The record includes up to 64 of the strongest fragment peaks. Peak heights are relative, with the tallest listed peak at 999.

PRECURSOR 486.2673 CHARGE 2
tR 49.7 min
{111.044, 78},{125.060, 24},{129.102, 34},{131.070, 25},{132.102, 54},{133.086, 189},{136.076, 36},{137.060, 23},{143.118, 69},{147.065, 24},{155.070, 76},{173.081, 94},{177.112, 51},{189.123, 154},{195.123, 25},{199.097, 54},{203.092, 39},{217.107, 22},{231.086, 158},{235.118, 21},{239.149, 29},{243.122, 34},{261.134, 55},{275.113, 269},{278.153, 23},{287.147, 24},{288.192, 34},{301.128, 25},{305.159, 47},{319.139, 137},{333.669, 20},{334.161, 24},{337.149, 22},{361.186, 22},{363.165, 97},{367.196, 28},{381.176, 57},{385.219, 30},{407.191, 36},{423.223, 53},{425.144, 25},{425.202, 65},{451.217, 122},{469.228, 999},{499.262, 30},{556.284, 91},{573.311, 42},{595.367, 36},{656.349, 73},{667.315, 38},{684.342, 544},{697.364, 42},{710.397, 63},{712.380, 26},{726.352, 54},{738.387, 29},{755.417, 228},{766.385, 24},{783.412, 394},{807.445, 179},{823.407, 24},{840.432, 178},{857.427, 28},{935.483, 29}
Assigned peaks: 132.102: y1 +L; 189.123: y2 +G; 288.192: y3 +V; 385.219: b3 +RLD; 499.262: b4 +N; 556.284: b5 +G; 684.342: b6 +Q; 783.412: b7 +V; 840.432: b8 +G; 667.315: b6-NH3; 333.669: b6-H2O^2; 334.161: b6-NH3^2; 766.385: b7-NH3; 823.407: b8-NH3; 656.349: a6; 755.417: a7
Proposed peptides:
* RLDNGQVGL 99%
Formula: C40H70N14O14
Error: +0.5 ppm
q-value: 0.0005
Protein: Protein kinase C and casein kinase substrate in neurons protein 2 (PACSIN2, Q9UNF0)
Location: 468-476
Protein's organism: Homo sapiens
Observed mass: 970.520 Da

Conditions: Sample origin: Homo sapiens. Conditions of this sample: material: primary tumor tissue (colon); clinical group: mucinous adenocarcinoma; extract: HLA class I peptides (W6/32 immunoprecipitation). Protease digestion: not performed. Instrument = Orbitrap Ascend.